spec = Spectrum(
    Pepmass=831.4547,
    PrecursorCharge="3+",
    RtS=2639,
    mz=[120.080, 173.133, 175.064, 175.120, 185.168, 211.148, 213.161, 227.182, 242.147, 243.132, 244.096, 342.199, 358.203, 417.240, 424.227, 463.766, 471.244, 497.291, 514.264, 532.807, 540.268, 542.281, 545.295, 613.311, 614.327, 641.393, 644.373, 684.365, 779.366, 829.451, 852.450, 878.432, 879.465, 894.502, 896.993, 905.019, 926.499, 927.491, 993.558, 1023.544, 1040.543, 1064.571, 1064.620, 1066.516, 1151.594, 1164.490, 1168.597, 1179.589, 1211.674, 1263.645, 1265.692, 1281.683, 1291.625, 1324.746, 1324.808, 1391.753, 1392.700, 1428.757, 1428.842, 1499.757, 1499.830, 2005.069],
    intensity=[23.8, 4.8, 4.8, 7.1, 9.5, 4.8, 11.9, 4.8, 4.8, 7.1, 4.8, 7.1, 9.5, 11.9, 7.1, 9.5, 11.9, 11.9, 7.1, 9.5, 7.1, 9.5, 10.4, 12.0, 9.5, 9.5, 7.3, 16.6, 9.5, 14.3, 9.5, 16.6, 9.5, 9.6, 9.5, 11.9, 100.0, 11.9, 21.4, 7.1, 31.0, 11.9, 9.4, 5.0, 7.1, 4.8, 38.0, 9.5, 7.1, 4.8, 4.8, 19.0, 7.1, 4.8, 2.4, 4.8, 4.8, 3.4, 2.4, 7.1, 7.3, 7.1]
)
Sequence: VLEEAAAPLVAFLQNPNAVQELR - 99%
Modifications: none; Formula: C112H182N30O34; Bonds covered: 19 of 22; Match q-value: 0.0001; Neutral mass: 2491.342 Da
Peak assignments:
175.120,y1
417.240,y3
545.295,y4
644.373,y5
358.203,y6(2+)
829.451,y7
926.499,y8
1040.543,y9
1168.597,y10
1281.683,y11
1428.757,y12
905.019,y16(2+)
213.161,b2
342.199,b3
471.244,b4
542.281,b5
613.311,b6
684.365,b7
894.502,b9
993.558,b10
1211.674,b12
1324.746,b13
1151.594,y10-NH3
2005.069,y19-NH3
185.168,a2
243.132,internal LE
120.080,imm(F)

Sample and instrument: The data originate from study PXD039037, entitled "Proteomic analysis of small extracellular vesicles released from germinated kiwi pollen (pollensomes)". organism=Actinidia chinensis. Sample conditions: material: extracellular vesicles from pollen; treatment: germinated pollen; medium: germination medium (10% sucrose, boric acid, calcium nitrate). enzyme=trypsin. Instrument | TripleTOF 6600.